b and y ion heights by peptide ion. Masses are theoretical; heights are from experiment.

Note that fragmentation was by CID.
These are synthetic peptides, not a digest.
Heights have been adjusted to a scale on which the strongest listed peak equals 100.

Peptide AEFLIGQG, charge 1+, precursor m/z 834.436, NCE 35
pico 261.119 intens. 2 "y3"
pico 348.155 intens. 13 "b3"
pico 374.203 intens. 12 "y4"
pico 461.239 intens. 40 "b4"
pico 487.287 intens. 7 "y5"
pico 574.324 intens. 95 "b5"
pico 631.345 intens. 33 "b6"
pico 634.356 intens. 15 "y6"
pico 759.404 intens. 100 "b7"

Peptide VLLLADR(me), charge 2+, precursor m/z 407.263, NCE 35
pico 189.135 intens. 2 "y1"
pico 213.160 intens. 48 "b2"
pico 301.187 intens. 9 "y5²⁺"
pico 304.162 intens. 4 "y2"
pico 326.244 intens. 25 "b3"
pico 357.729 intens. 2 "y6²⁺"
pico 375.199 intens. 31 "y3"
pico 439.328 intens. 15 "b4"
pico 488.283 intens. 35 "y4"
pico 510.365 intens. 4 "b5"
pico 601.367 intens. 100 "y5"
pico 714.451 intens. 2 "y6"

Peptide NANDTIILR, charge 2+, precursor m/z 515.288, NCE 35
pico 175.119 intens. 14 "y1"
pico 186.087 intens. 34 "b2"
pico 288.203 intens. 36 "y2"
pico 300.130 intens. 5 "b3"
pico 401.287 intens. 84 "y3"
pico 415.157 intens. 15 "b4"
pico 422.748 intens. 5 "y7²⁺"
pico 458.267 intens. 28 "y8²⁺"
pico 615.419 intens. 30 "y5"
pico 629.289 intens. 13 "b6"
pico 730.446 intens. 42 "y6"
pico 742.373 intens. 9 "b7"
pico 844.489 intens. 100 "y7"
pico 855.457 intens. 4 "b8"
pico 915.526 intens. 2 "y8"

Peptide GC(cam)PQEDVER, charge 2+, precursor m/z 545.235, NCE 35
pico 218.059 intens. 12 "b2"
pico 304.162 intens. 2 "y2"
pico 403.230 intens. 3 "y3"
pico 436.709 intens. 100 "y7²⁺"
pico 443.171 intens. 1 "b4"
pico 516.724 intens. 4 "y8²⁺"
pico 518.257 intens. 8 "y4"
pico 572.213 intens. 2 "b5"
pico 647.299 intens. 7 "y5"
pico 687.240 intens. 2 "b6"
pico 775.358 intens. 2 "y6"
pico 786.309 intens. 2 "b7"
pico 872.411 intens. 60 "y7"
pico 915.351 intens. 1 "b8"

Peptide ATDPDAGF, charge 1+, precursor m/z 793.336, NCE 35
pico 288.119 intens. 1 "b3"
pico 294.145 intens. 4 "y3"
pico 500.199 intens. 12 "b5"
pico 506.225 intens. 99 "y5"
pico 571.236 intens. 100 "b6"
pico 621.251 intens. 34 "y6"
pico 628.257 intens. 74 "b7"
pico 722.299 intens. 1 "y7"

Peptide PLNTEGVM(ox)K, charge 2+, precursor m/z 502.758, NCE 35
pico 211.144 intens. 22 "b2"
pico 294.148 intens. 5 "y2"
pico 325.187 intens. 12 "b3"
pico 393.217 intens. 1 "y3"
pico 397.689 intens. 20 "y7²⁺"
pico 426.235 intens. 4 "b4"
pico 450.238 intens. 18 "y4"
pico 454.231 intens. 2 "y8²⁺"
pico 555.277 intens. 7 "b5"
pico 579.281 intens. 11 "y5"
pico 612.299 intens. 1 "b6"
pico 680.328 intens. 22 "y6"
pico 711.367 intens. 3 "b7"
pico 794.371 intens. 100 "y7"
pico 858.403 intens. 4 "b8"
pico 907.455 intens. 15 "y8"

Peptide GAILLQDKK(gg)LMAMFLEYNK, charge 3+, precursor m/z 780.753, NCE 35
pico 242.150 intens. 15 "b3"
pico 261.156 intens. 7 "y2"
pico 333.676 intens. 1 "y5²⁺"
pico 355.234 intens. 37 "b4"
pico 407.211 intens. 5 "y6²⁺"
pico 420.253 intens. 2 "b8²⁺"
pico 424.219 intens. 22 "y3"
pico 468.318 intens. 33 "b5"
pico 472.731 intens. 2 "y7²⁺"
pico 508.250 intens. 3 "y8²⁺"
pico 541.322 intens. 13 "b9²⁺"
pico 553.262 intens. 43 "y4"
pico 573.770 intens. 4 "y9²⁺"
pico 596.377 intens. 17 "b6"
pico 597.864 intens. 37 "b10²⁺"
pico 630.312 intens. 6 "y10²⁺"
pico 663.384 intens. 28 "b11²⁺"
pico 666.346 intens. 46 "y5"
pico 698.903 intens. 42 "b12²⁺"
pico 711.404 intens. 18 "b7"
pico 751.381 intens. 13 "y11²⁺"
pico 764.423 intens. 33 "b13²⁺"
pico 813.414 intens. 77 "y6"
pico 815.428 intens. 28 "y12²⁺"
pico 837.957 intens. 20 "b14²⁺"
pico 839.499 intens. 9 "b8"
pico 872.942 intens. 22 "y13²⁺"
pico 894.499 intens. 38 "b15²⁺"
pico 936.971 intens. 18 "y14²⁺"
pico 944.455 intens. 71 "y7"
pico 959.020 intens. 15 "b16²⁺"
pico 993.513 intens. 68 "y15²⁺"
pico 1015.492 intens. 100 "y8"
pico 1040.552 intens. 24 "b17²⁺"
pico 1050.055 intens. 17 "y16²⁺"
pico 1081.636 intens. 11 "b9"
pico 1097.574 intens. 23 "b18²⁺"
pico 1106.597 intens. 6 "y17²⁺"
pico 1146.532 intens. 53 "y9"
pico 1194.720 intens. 7 "b10"
pico 1259.616 intens. 9 "y10"
pico 1325.761 intens. 3 "b11"
pico 1396.798 intens. 2 "b12"

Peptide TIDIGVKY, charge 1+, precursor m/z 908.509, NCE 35
pico 310.176 intens. 23 "y2"
pico 330.166 intens. 13 "b3"
pico 409.245 intens. 7 "y3"
pico 443.250 intens. 3 "b4"
pico 466.266 intens. 30 "y4"
pico 500.271 intens. 16 "b5"
pico 579.350 intens. 72 "y5"
pico 599.340 intens. 41 "b6"
pico 694.377 intens. 38 "y6"
pico 727.435 intens. 100 "b7"
pico 807.461 intens. 1 "y7"

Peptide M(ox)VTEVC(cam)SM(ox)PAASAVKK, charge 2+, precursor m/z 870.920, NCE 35
pico 247.111 intens. 2 "b2"
pico 275.208 intens. 6 "y2"
pico 348.159 intens. 6 "b3"
pico 374.276 intens. 6 "y3"
pico 386.240 intens. 2 "y8²⁺"
pico 445.313 intens. 9 "y4"
pico 459.758 intens. 8 "y9²⁺"
pico 477.201 intens. 15 "b4"
pico 532.345 intens. 22 "y5"
pico 576.270 intens. 16 "b5"
pico 583.289 intens. 3 "y11²⁺"
pico 603.382 intens. 16 "y6"
pico 632.823 intens. 8 "y12²⁺"
pico 674.420 intens. 4 "y7"
pico 697.344 intens. 11 "y13²⁺"
pico 736.300 intens. 8 "b6"
pico 747.868 intens. 34 "y14²⁺"
pico 771.472 intens. 100 "y8"
pico 797.402 intens. 8 "y15²⁺"
pico 823.332 intens. 6 "b7"
pico 918.508 intens. 15 "y9"
pico 970.368 intens. 19 "b8"
pico 1005.540 intens. 27 "y10"
pico 1067.421 intens. 1 "b9"
pico 1138.458 intens. 5 "b10"
pico 1165.570 intens. 80 "y11"
pico 1209.495 intens. 11 "b11"
pico 1264.639 intens. 28 "y12"
pico 1296.527 intens. 2 "b12"
pico 1367.564 intens. 5 "b13"
pico 1393.681 intens. 12 "y13"
pico 1466.632 intens. 13 "b14"
pico 1494.729 intens. 14 "y14"
pico 1594.727 intens. 3 "b15"

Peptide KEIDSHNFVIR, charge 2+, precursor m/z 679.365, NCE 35
pico 258.145 intens. 6 "b2"
pico 288.203 intens. 8 "y2"
pico 355.677 intens. 2 "b6²⁺"
pico 371.229 intens. 11 "b3"
pico 387.271 intens. 10 "y3"
pico 393.224 intens. 5 "y6²⁺"
pico 436.741 intens. 13 "y7²⁺"
pico 486.256 intens. 39 "b4"
pico 494.254 intens. 8 "y8²⁺"
pico 534.340 intens. 14 "y4"
pico 535.767 intens. 6 "b9²⁺"
pico 550.796 intens. 49 "y9²⁺"
pico 573.288 intens. 6 "b5"
pico 592.309 intens. 6 "b10²⁺"
pico 615.317 intens. 76 "y10²⁺"
pico 648.383 intens. 40 "y5"
pico 710.347 intens. 10 "b6"
pico 785.442 intens. 36 "y6"
pico 824.390 intens. 6 "b7"
pico 872.474 intens. 100 "y7"
pico 971.458 intens. 7 "b8"
pico 987.501 intens. 61 "y8"
pico 1070.526 intens. 9 "b9"
pico 1100.585 intens. 47 "y9"
pico 1183.611 intens. 16 "b10"
pico 1229.627 intens. 19 "y10"

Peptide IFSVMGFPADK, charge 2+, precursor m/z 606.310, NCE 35
pico 261.160 intens. 23 "b2"
pico 262.140 intens. 3 "y2"
pico 333.177 intens. 1 "y3"
pico 348.192 intens. 7 "b3"
pico 383.184 intens. 1 "y7²⁺"
pico 430.230 intens. 44 "y4"
pico 447.260 intens. 7 "b4"
pico 476.234 intens. 5 "y9²⁺"
pico 549.768 intens. 12 "y10²⁺"
pico 577.298 intens. 19 "y5"
pico 578.301 intens. 35 "b5"
pico 634.320 intens. 75 "y6"
pico 635.322 intens. 18 "b6"
pico 765.360 intens. 66 "y7"
pico 782.391 intens. 16 "b7"
pico 864.428 intens. 15 "y8"
pico 879.443 intens. 1 "b8"
pico 950.480 intens. 3 "b9"
pico 951.460 intens. 100 "y9"
pico 1065.507 intens. 5 "b10"
pico 1098.529 intens. 4 "y10"

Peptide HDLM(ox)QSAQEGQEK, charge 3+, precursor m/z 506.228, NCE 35
pico 257.110 intens. 6 "b4²⁺"
pico 276.155 intens. 4 "y2"
pico 295.643 intens. 3 "y5²⁺"
pico 321.139 intens. 18 "b5²⁺"
pico 359.672 intens. 22 "y6²⁺"
pico 364.655 intens. 58 "b6²⁺"
pico 366.177 intens. 3 "b3"
pico 395.190 intens. 13 "y7²⁺"
pico 400.174 intens. 36 "b7²⁺"
pico 404.214 intens. 3 "y3"
pico 438.707 intens. 9 "y8²⁺"
pico 461.235 intens. 42 "y4"
pico 464.203 intens. 22 "b8²⁺"
pico 513.213 intens. 15 "b4"
pico 528.724 intens. 63 "b9²⁺"
pico 557.235 intens. 6 "b10²⁺"
pico 590.278 intens. 45 "y5"
pico 621.264 intens. 9 "b11²⁺"
pico 641.271 intens. 19 "b5"
pico 685.786 intens. 9 "b12²⁺"
pico 718.337 intens. 100 "y6"
pico 728.303 intens. 12 "b6"
pico 789.374 intens. 30 "y7"
pico 799.340 intens. 15 "b7"
pico 876.406 intens. 6 "y8"
pico 927.399 intens. 3 "b8"

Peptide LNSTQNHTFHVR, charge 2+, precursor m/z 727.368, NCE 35
pico 274.187 intens. 17 "y2"
pico 398.714 intens. 10 "y6²⁺"
pico 411.246 intens. 48 "y3"
pico 448.715 intens. 3 "b8²⁺"
pico 519.765 intens. 3 "y8²⁺"
pico 544.273 intens. 10 "b5"
pico 558.315 intens. 62 "y4"
pico 570.289 intens. 28 "y9²⁺"
pico 590.778 intens. 3 "b10²⁺"
pico 613.805 intens. 83 "y10²⁺"
pico 640.313 intens. 14 "b11²⁺"
pico 658.315 intens. 24 "b6"
pico 659.362 intens. 100 "y5"
pico 670.826 intens. 38 "y11²⁺"
pico 795.374 intens. 45 "b7"
pico 796.421 intens. 66 "y6"
pico 896.422 intens. 28 "b8"
pico 910.464 intens. 69 "y7"
pico 1038.523 intens. 31 "y8"
pico 1043.490 intens. 24 "b9"
pico 1139.570 intens. 14 "y9"
pico 1180.549 intens. 31 "b10"
pico 1226.603 intens. 10 "y10"
pico 1279.618 intens. 48 "b11"

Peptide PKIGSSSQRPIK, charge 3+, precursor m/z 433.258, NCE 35
pico 130.602 intens. 2 "y2²⁺"
pico 147.113 intens. 3 "y1"
pico 226.155 intens. 18 "b2"
pico 321.208 intens. 1 "y5²⁺"
pico 339.239 intens. 8 "b3"
pico 357.250 intens. 3 "y3"
pico 364.724 intens. 2 "y6²⁺"
pico 396.261 intens. 2 "b4"
pico 408.240 intens. 3 "y7²⁺"
pico 451.756 intens. 5 "y8²⁺"
pico 471.262 intens. 6 "b9²⁺"
pico 480.267 intens. 27 "y9²⁺"
pico 513.351 intens. 3 "y4"
pico 519.788 intens. 2 "b10²⁺"
pico 536.809 intens. 100 "y10²⁺"
pico 570.325 intens. 2 "b6"
pico 576.330 intens. 28 "b11²⁺"
pico 600.857 intens. 42 "y11²⁺"
pico 641.409 intens. 2 "y5"
pico 728.441 intens. 2 "y6"
pico 815.473 intens. 1 "y7"